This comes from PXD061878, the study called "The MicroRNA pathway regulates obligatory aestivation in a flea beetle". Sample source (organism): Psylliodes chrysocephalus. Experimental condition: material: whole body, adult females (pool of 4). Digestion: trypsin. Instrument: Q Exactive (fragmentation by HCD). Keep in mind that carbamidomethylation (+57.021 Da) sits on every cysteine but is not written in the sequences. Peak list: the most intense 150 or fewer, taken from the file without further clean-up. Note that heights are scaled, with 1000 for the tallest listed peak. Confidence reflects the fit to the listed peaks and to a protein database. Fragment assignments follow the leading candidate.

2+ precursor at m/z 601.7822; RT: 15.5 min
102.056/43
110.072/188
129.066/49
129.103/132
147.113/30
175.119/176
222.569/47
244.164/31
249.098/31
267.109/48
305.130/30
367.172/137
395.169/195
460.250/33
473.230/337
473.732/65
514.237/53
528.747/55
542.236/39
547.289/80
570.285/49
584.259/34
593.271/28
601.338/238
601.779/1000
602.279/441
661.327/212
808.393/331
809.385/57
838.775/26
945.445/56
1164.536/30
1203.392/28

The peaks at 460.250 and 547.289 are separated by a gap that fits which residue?
The peaks are 87.039 apart, matching serine (S) with residue mass 87.032.

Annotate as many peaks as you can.
175.119 y1 | 460.250 y4 | 547.289 y5 | 661.327 y6 | 808.393 y7 | 473.230 y8++ | 129.066 b2 | 395.169 b4 | 542.236 b5 | 528.747 y9-H2O++ | 367.172 a4 | 593.271 parent-NH3++ | 601.779 parent++ | 249.098 int EH-H2O | 267.109 int EH | 102.056 imm E | 110.072 imm H | 473.732 y8++ M+1 | 602.279 parent++ M+1

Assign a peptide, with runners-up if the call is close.
GAEHFNSAVDR [99%]

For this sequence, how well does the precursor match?
By calculation the m/z is 601.7811, which means an error of +1.9 ppm.